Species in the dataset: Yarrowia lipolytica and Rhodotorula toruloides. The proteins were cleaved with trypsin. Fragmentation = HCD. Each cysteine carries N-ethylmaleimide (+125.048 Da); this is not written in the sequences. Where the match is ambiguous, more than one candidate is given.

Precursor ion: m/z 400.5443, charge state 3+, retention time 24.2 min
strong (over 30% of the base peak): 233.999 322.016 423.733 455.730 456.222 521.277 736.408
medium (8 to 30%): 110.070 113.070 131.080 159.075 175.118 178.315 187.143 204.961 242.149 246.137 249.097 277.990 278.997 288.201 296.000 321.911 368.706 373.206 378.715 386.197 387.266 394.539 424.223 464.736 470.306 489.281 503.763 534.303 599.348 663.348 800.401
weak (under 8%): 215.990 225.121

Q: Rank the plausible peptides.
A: GTLQHEM(+15.99)VIR (confidence 99%)

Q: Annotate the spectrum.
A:
110.070  imm H
131.080  a2
159.075  b2
175.118  y1
288.201  y2
387.266  y3
394.539  precursor-H2O^3+
455.730  y7-H2O^2+
456.222  y7-NH3^2+
464.736  y7^2+
470.306  y4-CH4SO
489.281  y8-CH4SO^2+
521.277  y8^2+
534.303  y4
599.348  y5-CH4SO
663.348  y5
736.408  y6-CH4SO
800.401  y6